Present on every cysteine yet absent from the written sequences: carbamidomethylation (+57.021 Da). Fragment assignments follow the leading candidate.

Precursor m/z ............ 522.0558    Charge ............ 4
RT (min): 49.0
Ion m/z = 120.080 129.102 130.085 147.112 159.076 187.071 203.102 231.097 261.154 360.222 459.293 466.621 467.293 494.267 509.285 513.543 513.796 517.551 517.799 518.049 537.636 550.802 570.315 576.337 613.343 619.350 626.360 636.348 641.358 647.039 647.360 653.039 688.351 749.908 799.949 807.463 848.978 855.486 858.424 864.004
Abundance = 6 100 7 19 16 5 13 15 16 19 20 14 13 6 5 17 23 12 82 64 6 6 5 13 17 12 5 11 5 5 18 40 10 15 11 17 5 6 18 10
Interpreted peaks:
y1-H2O	129.102
y1-NH3	130.085
y1	147.112
internal-GE-CO	159.076
internal-GE	187.071
internal-TE-CO	203.102
internal-TE	231.097
y2	261.154
y3	360.222
y4	459.293
y12(3+)	466.621
p-H2O(4+)	517.551
p-NH3(4+)	517.799
p-NH3(4+) iso1	518.049
y15(3+)	576.337
y16(3+)	619.350
b11(2+)	636.348
b17(3+)	647.039
y17(3+)	653.039
b6	688.351
b13(2+)	749.908
y14(2+)	807.463
y15-NH3(2+)	855.486
y15(2+)	864.004
Top hit: KTEITDKLRGEINKVVNK (0.99)
Modified residues: none | Chemical formula: C90H161N27O29 | Error: -0.6 ppm | Cleavages seen: 11 of 17 | Organism: Homo sapiens | Residues whose order the peaks leave open: T5-D6, K7-E11, I12-N13

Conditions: The biological source of the sample is Homo sapiens. Conditions of this sample: extract: whole proteome; method: triplex SILAC (light/medium/heavy), basic reversed-phase fractionation, Q Exactive; silac mix: light lenalidomide 1 uM, medium lenalidomide 10 uM, heavy DMSO; fraction: 17. Protein cleavage by trypsin. The peptide ions were fragmented by HCD.